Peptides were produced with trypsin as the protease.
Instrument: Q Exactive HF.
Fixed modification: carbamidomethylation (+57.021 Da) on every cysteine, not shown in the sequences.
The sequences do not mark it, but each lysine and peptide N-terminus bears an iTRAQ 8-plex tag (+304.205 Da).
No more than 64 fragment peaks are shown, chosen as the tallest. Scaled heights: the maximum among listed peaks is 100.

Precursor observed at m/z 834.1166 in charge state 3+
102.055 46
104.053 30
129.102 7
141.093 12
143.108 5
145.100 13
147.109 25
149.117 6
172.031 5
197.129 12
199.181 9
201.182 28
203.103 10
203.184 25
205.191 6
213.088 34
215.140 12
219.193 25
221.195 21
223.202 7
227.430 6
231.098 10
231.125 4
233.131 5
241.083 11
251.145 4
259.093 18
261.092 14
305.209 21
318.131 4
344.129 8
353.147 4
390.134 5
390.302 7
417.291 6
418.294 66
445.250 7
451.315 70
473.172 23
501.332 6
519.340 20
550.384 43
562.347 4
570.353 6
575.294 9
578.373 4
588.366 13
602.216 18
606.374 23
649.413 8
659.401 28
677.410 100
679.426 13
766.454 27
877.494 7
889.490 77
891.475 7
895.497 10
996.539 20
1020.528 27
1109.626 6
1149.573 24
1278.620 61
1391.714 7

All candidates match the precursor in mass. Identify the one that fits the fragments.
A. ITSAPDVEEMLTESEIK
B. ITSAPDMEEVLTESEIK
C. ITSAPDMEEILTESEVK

C - ITSAPDMEEILTESEVK. The number of matched b and y ions is 6 for A, 9 for B and 16 for C.

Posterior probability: 99%
Ions assigned: 451.315 [y1 +K], 550.384 [y2 +V], 679.426 [y3 +E], 766.454 [y4 +S], 895.497 [y5 +E], 996.539 [y6 +T], 1109.626 [y7 +L], 418.294 [b1 +I], 519.340 [b2 +T], 606.374 [b3 +S], 677.410 [b4 +A], 889.490 [b6 +PD], 1020.528 [b7 +M], 1149.573 [b8 +E], 1278.620 [b9 +E], 1391.714 [b10 +I], 877.494 [y5-H2O], 501.332 [b2-H2O], 588.366 [b3-H2O], 659.401 [b4-H2O], 390.302 [a1], 578.373 [a3], 649.413 [a4], 197.129 [int(LT-H2O)], 203.103 [int(TE-CO)], 213.088 [int(PD)], 215.140 [int(LT)], 231.098 [int(TE)], 241.083 [int(EE-H2O)], 259.093 [int(EE)], 390.134 [int(MEE)], 102.055 [immonium E], 104.053 [immonium M], 305.209 [intact tag]